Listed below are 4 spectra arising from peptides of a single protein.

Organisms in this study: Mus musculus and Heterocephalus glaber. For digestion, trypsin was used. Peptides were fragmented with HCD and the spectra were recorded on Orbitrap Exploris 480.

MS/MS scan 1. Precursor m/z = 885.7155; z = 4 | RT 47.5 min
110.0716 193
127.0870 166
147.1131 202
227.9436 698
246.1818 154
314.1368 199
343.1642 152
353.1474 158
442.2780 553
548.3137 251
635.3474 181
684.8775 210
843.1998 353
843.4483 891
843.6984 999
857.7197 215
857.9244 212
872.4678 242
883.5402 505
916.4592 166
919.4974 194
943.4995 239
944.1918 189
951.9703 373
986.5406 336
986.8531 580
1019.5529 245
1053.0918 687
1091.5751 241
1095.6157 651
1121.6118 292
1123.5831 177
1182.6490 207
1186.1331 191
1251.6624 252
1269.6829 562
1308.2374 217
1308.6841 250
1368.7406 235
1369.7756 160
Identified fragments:
- y1, 147.1131
- y2, 246.1818
- y8, 883.5402
- y8(2+), 442.2780
- y10, 1095.6157
- y10(2+), 548.3137
- y11, 1182.6490
- y12, 1269.6829
- y12(2+), 635.3474
- y13, 1368.7406
- y13(2+), 684.8775
- y18(2+), 919.4974
- y21(2+), 1053.0918
- y22(2+), 1121.6118
- y23(2+), 1186.1331
- y24(2+), 1251.6624
- y25(3+), 872.4678
- y27(3+), 943.4995
- y29(3+), 1019.5529
- y31(3+), 1091.5751
- b18(2+), 951.9703
- internal PSE, 314.1368
- internal VEN, 343.1642
- imm(H), 110.0716
Possible sequences: {"IGPSEVENVLMEHPAVAEVAVVSSPDPVRGEVVK": 0.99}

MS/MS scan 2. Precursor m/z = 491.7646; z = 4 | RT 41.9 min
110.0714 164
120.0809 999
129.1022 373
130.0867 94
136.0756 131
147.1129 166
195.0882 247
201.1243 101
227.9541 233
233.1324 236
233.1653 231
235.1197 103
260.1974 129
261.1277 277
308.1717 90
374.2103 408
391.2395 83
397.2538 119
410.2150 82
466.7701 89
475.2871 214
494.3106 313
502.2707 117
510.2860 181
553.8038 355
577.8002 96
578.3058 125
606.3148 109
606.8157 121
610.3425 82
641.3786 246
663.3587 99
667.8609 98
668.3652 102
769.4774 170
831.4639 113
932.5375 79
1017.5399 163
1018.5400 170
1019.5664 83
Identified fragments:
- y1, 147.1129
- y2, 260.1974
- y3, 397.2538
- y4, 494.3106
- y5, 641.3786
- y6, 769.4774
- y7, 932.5375
- y7(2+), 466.7701
- y8, 1019.5664
- y8(2+), 510.2860
- y9(2+), 553.8038
- y10(2+), 610.3425
- y11(2+), 667.8609
- b2, 261.1277
- b3, 374.2103
- b4, 502.2707
- y1-18, 129.1022
- y1-17, 130.0867
- a2, 233.1324
- internal LS, 201.1243
- internal PH, 235.1197
- imm(H), 110.0714
- imm(F), 120.0809
- imm(Y), 136.0756
- y11(2+) isotope, 668.3652
Possible sequences: {"M(+15.99)LLQQDLSSYKFPHLK": 0.99}

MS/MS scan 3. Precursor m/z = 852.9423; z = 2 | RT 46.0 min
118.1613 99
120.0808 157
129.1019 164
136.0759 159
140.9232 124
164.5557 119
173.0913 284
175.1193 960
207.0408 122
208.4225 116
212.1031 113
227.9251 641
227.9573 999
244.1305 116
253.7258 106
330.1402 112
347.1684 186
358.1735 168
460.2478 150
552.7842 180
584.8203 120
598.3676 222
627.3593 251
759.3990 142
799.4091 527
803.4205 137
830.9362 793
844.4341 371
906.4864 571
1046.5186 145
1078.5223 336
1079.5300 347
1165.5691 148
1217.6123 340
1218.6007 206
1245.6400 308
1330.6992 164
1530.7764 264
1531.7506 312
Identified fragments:
- y1, 175.1193
- y3, 347.1684
- y4, 460.2478
- y7, 906.4864
- b2, 173.0913
- b3, 244.1305
- b4, 358.1735
- b6, 627.3593
- b8, 799.4091
- b11, 1245.6400
- b14, 1530.7764
- y3-17, 330.1402
- y10-17, 1217.6123
- y11-17, 1330.6992
- parent-17(2+), 844.4341
- imm(F), 120.0808
Possible sequences: {"TAANIRGDFWLLGDR": 0.99}

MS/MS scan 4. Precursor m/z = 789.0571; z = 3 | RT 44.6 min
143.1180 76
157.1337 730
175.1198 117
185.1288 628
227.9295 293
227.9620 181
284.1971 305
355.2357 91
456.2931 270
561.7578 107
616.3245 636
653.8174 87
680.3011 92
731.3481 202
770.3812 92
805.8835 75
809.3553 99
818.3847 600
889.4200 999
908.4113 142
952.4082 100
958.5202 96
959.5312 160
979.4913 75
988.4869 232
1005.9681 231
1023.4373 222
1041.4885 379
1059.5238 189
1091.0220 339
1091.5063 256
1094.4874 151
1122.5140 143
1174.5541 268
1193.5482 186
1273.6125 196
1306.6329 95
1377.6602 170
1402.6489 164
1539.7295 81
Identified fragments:
- y1, 175.1198
- y4, 456.2931
- y5, 616.3245
- y6, 731.3481
- y7, 818.3847
- y8, 889.4200
- y9, 988.4869
- y10, 1059.5238
- y11, 1174.5541
- y12, 1273.6125
- y13, 1402.6489
- y14, 1539.7295
- y15(2+), 805.8835
- y19(2+), 1005.9681
- y20(2+), 1041.4885
- y21(2+), 1091.0220
- b2, 185.1288
- b3, 284.1971
- b4, 355.2357
- b13, 1306.6329
- b13(2+), 653.8174
- b14, 1377.6602
- a2, 157.1337
Possible sequences: {"AIVAGDEVAHEVDAVASDC(+57.02)PALR": 0.99}

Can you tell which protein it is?
medium-chain acyl-CoA ligase (ACSM2A, A0A0P6J0N2, Heterocephalus glaber).

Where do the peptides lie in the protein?
AIVAGDEVAHEVDAVASDCPALR (156-178), MLLQQDLSSYKFPHLK (318-333), TAANIRGDFWLLGDR (434-448), IGPSEVENVLMEHPAVAEVAVVSSPDPVRGEVVK (474-507).

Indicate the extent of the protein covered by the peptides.
Sequence coverage is 15% (88 of 578 residues).